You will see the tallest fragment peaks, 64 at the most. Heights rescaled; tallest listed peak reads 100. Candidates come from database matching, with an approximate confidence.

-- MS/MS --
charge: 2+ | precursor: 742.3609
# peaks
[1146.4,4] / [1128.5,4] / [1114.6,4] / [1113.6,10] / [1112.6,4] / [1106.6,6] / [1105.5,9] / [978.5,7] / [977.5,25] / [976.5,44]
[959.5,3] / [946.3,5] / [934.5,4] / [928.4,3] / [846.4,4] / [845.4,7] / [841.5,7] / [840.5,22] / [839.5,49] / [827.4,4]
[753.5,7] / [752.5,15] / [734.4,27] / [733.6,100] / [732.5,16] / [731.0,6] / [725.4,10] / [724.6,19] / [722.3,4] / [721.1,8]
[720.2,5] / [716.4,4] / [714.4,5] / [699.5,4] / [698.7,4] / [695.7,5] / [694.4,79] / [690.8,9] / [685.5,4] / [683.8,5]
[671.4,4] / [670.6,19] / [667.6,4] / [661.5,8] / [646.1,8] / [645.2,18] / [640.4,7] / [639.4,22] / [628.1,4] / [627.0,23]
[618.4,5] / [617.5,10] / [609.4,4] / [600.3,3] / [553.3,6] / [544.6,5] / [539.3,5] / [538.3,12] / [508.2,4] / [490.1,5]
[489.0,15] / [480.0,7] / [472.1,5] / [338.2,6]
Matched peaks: 338.2 y2, 489.0 y8^2+, 508.2 b5, 538.3 y4, 539.3 y4 isotope, 553.3 y9^2+, 627.0 y10^2+, 639.4 y5, 640.4 y5 isotope, 645.2 b6, 646.1 b6 isotope, 661.5 y11-18^2+, 670.6 y11^2+, 714.4 b7-18, 733.6 p-18^2+, 752.5 y6, 753.5 y6 isotope, 827.4 b8-18, 839.5 y7, 840.5 y7 isotope, 845.4 b8, 846.4 b8 isotope, 928.4 b9-18, 959.5 y8-17, 976.5 y8, 977.5 y8 isotope, 1105.5 y9, 1106.6 y9 isotope, 1128.5 b11-18
Best hit: SGSFEHSLTTVYR - very strong, 99%
Modifications: none; Mass error: -2.1 ppm; Matched intensity: 60%; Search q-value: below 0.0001; Measured neutral mass: 1482.707 Da; Residues the ladder does not order: S1-G2, T10-V11, Y12-R13

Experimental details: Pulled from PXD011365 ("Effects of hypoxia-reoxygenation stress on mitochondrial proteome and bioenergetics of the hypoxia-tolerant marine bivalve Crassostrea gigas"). The material is from Magallana gigas. Sample conditions: material: gill mitochondria; extract: phosphoprotein-enriched mitochondrial proteins. Peptides were produced with trypsin as the protease. Fragments were measured at unit resolution, so match them within 0.5 m/z.